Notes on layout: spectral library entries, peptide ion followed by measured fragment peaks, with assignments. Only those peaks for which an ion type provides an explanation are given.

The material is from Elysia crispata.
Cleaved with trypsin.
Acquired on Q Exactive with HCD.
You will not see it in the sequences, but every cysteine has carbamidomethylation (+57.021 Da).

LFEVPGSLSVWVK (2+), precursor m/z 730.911
102.056|31 (E immonium),120.081|100 (F immonium),129.102|24 (y1-H2O),130.086|10 (y1-NH3),147.113|15 (y1),
159.092|46 (W immonium),233.165|87 (a2),261.160|97 (b2),355.197|9 (internal PGSL),376.189|10 (internal FEV),
390.201|58 (b3),432.261|11 (y3),531.329|10 (y4),618.365|8 (y5),875.489|9 (y8),
972.554|62 (y9)
Probability: 0.99

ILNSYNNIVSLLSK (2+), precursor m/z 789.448
129.102|35 (y1-H2O),130.086|21 (y1-NH3),136.076|100 (Y immonium),147.112|36 (y1),199.181|64 (a2),
227.175|48 (b2),234.144|21 (y2),341.220|17 (b3),347.226|20 (y3),547.346|32 (y5),
646.417|38 (y6),873.535|29 (y8)
Probability: 0.99

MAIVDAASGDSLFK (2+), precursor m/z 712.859
104.054|12 (M immonium),120.081|100 (F immonium),129.102|86 (y1-H2O),130.087|23 (y1-NH3),147.113|16 (y1),
175.090|29 (a2),203.085|56 (b2),294.182|11 (y2),316.170|31 (b3),753.379|17 (y7),
824.412|19 (y8),1010.471|23 (y10),1109.561|16 (y11)
Probability: 0.99

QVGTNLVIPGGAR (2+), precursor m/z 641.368
101.071|25 (a1),112.087|11 (R-NH3 immonium),129.066|13 (internal GA),175.119|64 (y1),185.165|13 (internal LV-CO),
200.139|54 (a2),210.123|14 (b2-H2O),212.103|11 (internal PGG),213.160|9 (internal LV),228.134|21 (b2),
369.181|9 (b4-NH3),440.227|16 (y5-NH3),457.251|100 (y5),483.221|9 (b5-NH3),570.335|53 (y6),
595.323|8 (b6-H2O),596.304|29 (b6-NH3),632.358|13 (precursor-H2O^2+),669.404|44 (y7),694.386|8 (b7-H2O),
782.488|26 (y8),896.529|19 (y9),1054.601|34 (y11)
Probability: 0.99